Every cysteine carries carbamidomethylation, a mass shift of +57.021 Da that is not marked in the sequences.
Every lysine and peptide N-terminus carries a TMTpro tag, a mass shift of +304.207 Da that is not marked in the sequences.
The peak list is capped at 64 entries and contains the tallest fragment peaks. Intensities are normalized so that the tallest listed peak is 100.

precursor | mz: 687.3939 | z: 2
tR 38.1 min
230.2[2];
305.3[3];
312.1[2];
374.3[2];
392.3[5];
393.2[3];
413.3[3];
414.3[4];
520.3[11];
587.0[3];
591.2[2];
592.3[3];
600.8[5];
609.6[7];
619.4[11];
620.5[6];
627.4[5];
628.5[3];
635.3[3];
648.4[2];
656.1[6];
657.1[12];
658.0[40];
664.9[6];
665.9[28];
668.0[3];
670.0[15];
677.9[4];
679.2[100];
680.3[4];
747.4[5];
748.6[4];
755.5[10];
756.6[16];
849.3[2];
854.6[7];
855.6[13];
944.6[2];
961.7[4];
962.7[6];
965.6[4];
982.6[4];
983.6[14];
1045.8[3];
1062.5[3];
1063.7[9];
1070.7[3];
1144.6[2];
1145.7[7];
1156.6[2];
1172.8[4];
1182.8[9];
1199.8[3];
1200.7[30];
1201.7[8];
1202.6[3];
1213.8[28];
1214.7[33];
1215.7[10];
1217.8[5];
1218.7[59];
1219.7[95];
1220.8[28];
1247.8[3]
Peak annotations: 312.1 is y2, 392.3 is b1, 413.3 is y3, 520.3 is b2, 619.4 is b3, 620.5 is b3 iso1, 627.4 is y5, 648.4 is a4, 747.4 is b5, 755.5 is y7, 854.6 is y8, 944.6 is b7-NH3, 961.7 is b7, 965.6 is y9-NH3, 982.6 is y9, 1062.5 is b8, 1182.8 is b9-NH3, 1199.8 is b9
Likeliest peptide: SQVGATITHR
Confidence: 0.99
Modifications: only the fixed ones
Formula: C52[13C]7H101N17[15N]2O18
Monoisotopic mass: 1372.7748 Da
Precursor mass error: -1.1 ppm
Explained intensity: 13%
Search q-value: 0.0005
Order taken from the database: G4-A5, T6-I7

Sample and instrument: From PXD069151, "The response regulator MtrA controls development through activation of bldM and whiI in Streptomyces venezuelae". The sample comes from Streptomyces venezuelae. Sample details: strain: NRRL B-65442; material: mycelium from agar colonies; time: 5 days; mixed channels: wild type and mtrA deletion, each on MYM agar and R2YE agar; genome: NZ_CP018074.1. The proteins had been digested by trypsin. Tandem mass spectra were obtained on Orbitrap Eclipse by means of CID fragmentation. Fragment tolerance: 0.5 m/z.